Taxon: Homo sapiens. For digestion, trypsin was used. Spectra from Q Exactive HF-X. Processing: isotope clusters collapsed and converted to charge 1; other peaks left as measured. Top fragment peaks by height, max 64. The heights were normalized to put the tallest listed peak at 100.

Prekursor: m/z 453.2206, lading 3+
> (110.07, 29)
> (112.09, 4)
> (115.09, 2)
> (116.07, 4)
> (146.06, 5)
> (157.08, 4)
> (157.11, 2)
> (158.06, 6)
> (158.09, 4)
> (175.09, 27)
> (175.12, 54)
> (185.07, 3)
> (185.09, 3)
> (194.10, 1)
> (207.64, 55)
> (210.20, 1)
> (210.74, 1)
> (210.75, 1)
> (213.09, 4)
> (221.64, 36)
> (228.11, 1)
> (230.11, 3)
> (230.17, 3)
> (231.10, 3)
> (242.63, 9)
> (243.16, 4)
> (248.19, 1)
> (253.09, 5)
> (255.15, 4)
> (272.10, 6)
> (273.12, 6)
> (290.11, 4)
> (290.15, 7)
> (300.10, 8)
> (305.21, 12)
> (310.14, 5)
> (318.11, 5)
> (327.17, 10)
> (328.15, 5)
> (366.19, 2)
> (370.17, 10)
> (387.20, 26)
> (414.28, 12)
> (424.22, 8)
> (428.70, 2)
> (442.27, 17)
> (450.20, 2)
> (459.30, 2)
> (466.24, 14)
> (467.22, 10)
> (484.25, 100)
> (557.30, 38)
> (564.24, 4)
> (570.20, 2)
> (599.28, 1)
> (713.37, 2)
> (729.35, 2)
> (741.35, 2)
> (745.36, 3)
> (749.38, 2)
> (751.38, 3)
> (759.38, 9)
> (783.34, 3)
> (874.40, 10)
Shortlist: {"[+304.2071]-HDW[+15.9949]DPPDR": "90%"}
Modifications: a TMTpro tag on the N-terminus and oxidation on W3
Calculated monoisotopic mass: 1356.6383 Da
Bond coverage: 7 of 7
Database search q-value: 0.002
Source protein: Sorbin and SH3 domain-containing protein 2 (SORBS2, O94875)
Residues: 191-198
Precursor neutral mass: 1356.640 Da
Identified fragments:
110.07  immonium H
112.09  immonium R-17
157.11  y1-18
158.09  y1-17
175.12  y1
185.09  int DP-28
194.10  y3^2
213.09  int DP
221.64  b1^2
242.63  y4^2
273.12  y2-17
290.11  int DW[+15.9949]-28
290.15  y2
305.21  intact tag
310.14  int DPP
318.11  int DW[+15.9949]
370.17  y3-17
387.20  y3
414.28  a1
428.70  b4-18^2
442.27  b1
466.24  y4-18
467.22  y4-17
484.25  y4
557.30  b2
599.28  y5
759.38  b3
783.34  y6-18
874.40  b4